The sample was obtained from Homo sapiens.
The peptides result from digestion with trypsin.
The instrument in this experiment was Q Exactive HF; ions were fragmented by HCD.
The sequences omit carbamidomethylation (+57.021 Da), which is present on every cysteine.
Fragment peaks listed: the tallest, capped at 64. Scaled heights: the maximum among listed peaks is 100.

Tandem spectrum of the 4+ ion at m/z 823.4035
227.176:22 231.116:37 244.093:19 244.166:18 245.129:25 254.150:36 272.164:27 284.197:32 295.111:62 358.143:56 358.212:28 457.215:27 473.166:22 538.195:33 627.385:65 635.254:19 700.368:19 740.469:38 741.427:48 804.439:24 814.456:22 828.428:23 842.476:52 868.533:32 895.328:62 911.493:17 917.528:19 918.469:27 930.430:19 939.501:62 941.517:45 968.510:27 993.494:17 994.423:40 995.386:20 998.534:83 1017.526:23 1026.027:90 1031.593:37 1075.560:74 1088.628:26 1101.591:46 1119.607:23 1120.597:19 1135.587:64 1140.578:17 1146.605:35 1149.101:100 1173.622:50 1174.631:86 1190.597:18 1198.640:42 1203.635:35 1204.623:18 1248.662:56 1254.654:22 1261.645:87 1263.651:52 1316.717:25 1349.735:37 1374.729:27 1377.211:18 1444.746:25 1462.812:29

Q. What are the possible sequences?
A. FM[+15.9949]QDPMEVFVDDETKLTLHGLQQYYVK
Confidence in the match: confident
Other contenders: n/a

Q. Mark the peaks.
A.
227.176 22 n/a
231.116 37 n/a
244.093 19 QD internal
244.166 18 n/a
245.129 25 n/a
254.150 36 n/a
272.164 27 n/a
284.197 32 n/a
295.111 62 b2
358.143 56 PME internal
358.212 28 n/a
457.215 27 PMEV internal
473.166 22 n/a
538.195 33 b4
627.385 65 n/a
635.254 19 b5
700.368 19 y5
740.469 38 n/a
741.427 48 n/a
804.439 24 n/a
814.456 22 n/a
828.428 23 y6
842.476 52 n/a
868.533 32 n/a
895.328 62 b7
911.493 17 n/a
917.528 19 n/a
918.469 27 y23^3+
930.430 19 n/a
939.501 62 n/a
941.517 45 y7
968.510 27 y16^2+
993.494 17 n/a
994.423 40 n/a
995.386 20 n/a
998.534 83 y8
1017.526 23 y17-17^2+
1026.027 90 y17^2+
1031.593 37 n/a
1075.560 74 y18^2+
1088.628 26 n/a
1101.591 46 n/a
1119.607 23 n/a
1120.597 19 n/a
1135.587 64 y9
1140.578 17 y19-17^2+
1146.605 35 n/a
1149.101 100 y19^2+
1173.622 50 n/a
1174.631 86 n/a
1190.597 18 n/a
1198.640 42 y20^2+
1203.635 35 n/a
1204.623 18 n/a
1248.662 56 y10
1254.654 22 y21-17^2+
1261.645 87 n/a
1263.651 52 n/a
1316.717 25 n/a
1349.735 37 y11
1374.729 27 n/a
1377.211 18 y23^2+
1444.746 25 n/a
1462.812 29 y12

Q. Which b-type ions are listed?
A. b2, b4, b5 and b7.

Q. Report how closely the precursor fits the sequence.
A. Calculation gives m/z 823.3992, hence an error of +5.3 ppm.